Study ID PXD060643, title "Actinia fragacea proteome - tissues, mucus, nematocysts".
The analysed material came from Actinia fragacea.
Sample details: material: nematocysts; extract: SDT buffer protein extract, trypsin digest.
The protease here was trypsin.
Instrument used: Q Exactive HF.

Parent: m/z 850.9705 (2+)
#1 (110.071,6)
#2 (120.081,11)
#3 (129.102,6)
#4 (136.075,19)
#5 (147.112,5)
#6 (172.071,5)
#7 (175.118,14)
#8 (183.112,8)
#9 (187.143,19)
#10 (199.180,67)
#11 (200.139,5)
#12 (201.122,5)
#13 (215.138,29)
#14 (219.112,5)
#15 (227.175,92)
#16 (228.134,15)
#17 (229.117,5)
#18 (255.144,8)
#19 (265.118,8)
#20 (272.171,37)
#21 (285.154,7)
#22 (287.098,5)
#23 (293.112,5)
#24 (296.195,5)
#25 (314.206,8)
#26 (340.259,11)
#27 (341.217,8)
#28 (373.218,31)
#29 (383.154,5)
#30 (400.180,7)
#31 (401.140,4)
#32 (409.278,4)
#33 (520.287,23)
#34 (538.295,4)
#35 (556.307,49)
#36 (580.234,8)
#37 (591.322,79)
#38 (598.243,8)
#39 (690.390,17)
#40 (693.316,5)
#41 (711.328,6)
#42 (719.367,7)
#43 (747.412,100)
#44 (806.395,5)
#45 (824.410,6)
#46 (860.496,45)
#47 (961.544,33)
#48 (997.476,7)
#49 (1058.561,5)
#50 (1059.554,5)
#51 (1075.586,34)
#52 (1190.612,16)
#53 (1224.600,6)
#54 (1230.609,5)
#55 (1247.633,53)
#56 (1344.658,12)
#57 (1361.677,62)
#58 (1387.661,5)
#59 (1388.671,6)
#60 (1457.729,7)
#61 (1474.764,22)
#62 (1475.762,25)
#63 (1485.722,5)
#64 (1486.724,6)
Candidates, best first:
1. LLLNGDNTLGVAFTPR [99%]
Molecular formula: C76H125N21O23 | Calculated mass: 1699.9257 Da | Backbone bonds with an ion: 14 of 15 | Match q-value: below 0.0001 | Protein match: Filamin-A-like (LOC116305872, A0A6P8IWE9) | Position in protein: 2020-2035 | Neutral mass: 1699.926 Da | Stretches of unproven order: none
Peak identities:
175.118: y1 +R
272.171: y2 +P
373.218: y3 +T
520.287: y4 +F
591.322: y5 +A
690.390: y6 +V
747.412: y7 +G
860.496: y8 +L
961.544: y9 +T
1075.586: y10 +N
538.295: y10(2+)
1190.612: y11 +D
1247.633: y12 +G
1361.677: y13 +N
1474.764: y14 +L
227.175: b2 +LL
340.259: b3 +L
255.144: y2-NH3
1058.561: y10-NH3
1230.609: y12-NH3
1344.658: y13-NH3
1457.729: y14-NH3
824.410: b8-NH3
199.180: a2
172.071: int. NG
187.143: int. TL-CO
200.139: int. LN-CO
215.138: int. TL
219.112: int. AF
228.134: int. LN
285.154: int. LNG
287.098: int. NGD
341.217: int. LLN
400.180: int. LNGD
401.140: int. NGDN
120.081: F immonium
1475.762: y14 isotope